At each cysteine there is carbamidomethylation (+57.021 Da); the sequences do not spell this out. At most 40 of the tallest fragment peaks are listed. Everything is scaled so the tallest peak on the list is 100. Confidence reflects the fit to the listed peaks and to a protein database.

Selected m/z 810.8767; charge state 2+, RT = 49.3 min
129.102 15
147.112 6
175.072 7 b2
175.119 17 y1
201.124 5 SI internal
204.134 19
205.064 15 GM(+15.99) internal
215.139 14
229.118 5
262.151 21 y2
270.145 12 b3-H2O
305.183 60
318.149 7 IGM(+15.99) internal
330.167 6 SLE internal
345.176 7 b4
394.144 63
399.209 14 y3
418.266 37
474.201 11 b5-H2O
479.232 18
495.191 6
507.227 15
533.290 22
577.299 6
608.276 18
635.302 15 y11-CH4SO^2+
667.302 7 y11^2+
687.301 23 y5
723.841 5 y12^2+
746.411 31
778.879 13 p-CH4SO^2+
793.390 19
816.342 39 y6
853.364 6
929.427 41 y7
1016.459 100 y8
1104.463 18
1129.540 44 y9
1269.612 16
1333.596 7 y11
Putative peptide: SSIGM(+15.99)ISLECQHSR
ID confidence: 0.99
Modifications: oxidation on M5; Molecular formula: C64H109N21O24S2; Theoretical neutral mass: 1619.7396 Da; Cleavages seen: 11 of 13; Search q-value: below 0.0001; Species: Paracoccus denitrificans; Order taken from the database: C10-Q11

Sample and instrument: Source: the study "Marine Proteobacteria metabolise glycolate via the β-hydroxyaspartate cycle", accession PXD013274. Taxonomy: Paracoccus denitrificans PD1222. The sample: strain: PD1222; material: cells; time: mid-exponential phase; extract: SDS lysate, tryptic peptides (SP3). Cleavage enzyme: trypsin. Data acquired on Q Exactive.